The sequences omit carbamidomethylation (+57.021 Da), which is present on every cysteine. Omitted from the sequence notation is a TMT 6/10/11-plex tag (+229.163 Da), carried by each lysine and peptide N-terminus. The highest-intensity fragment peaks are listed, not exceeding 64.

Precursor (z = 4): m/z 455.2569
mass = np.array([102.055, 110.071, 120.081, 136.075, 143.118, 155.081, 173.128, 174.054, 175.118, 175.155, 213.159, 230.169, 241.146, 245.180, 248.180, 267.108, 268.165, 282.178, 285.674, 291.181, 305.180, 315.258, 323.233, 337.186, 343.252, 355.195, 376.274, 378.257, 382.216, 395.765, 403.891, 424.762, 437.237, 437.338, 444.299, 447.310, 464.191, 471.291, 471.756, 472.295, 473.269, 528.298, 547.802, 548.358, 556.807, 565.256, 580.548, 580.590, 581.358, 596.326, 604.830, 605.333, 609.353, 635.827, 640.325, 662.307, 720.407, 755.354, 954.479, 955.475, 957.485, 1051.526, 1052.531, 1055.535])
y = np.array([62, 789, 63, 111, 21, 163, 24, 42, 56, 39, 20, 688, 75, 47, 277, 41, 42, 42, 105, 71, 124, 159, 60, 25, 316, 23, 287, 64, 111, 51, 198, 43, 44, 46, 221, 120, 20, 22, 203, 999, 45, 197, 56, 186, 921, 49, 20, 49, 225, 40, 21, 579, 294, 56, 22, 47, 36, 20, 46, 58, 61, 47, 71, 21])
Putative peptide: IEHPGLSIGDTAK, carrying a sodium ion in place of a proton (+21.982 Da) at an undetermined site
Est. probability: 90%
Organism: Mus musculus
Interpreted peaks:
- y1+, 376.274
- y2+, 447.310
- y3+, 548.358
- y7++, 471.756
- y8++, 528.298
- y9++, 556.807
- y10++, 605.333
- b1+, 343.252
- b2+, 472.295
- b3+, 609.353
- b3++, 305.180
- b5++, 382.216
- b10++, 635.827
- y9-H2O++, 547.802
- y10-H2O++, 596.326
- b7-H2O++, 473.269
- a1+, 315.258
- a2+, 444.299
- a3+, 581.358
- PG internal, 155.081
- EH internal, 267.108
- PGL internal, 268.165
- PGLS internal, 355.195
- imm. E, 102.055
- imm. H, 110.071
- whole tag, 230.169

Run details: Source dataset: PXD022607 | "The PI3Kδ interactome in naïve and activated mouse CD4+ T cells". The sample derives from Mus musculus. Conditions of this sample: material: CD4+ T cell blasts; extract: streptavidin affinity purification; mixed: p110δ-AviTag vs control pull-down, unstimulated vs TCR-stimulated. Protein cleavage by trypsin. Spectra were acquired by HCD fragmentation; the instrument was Q Exactive Plus.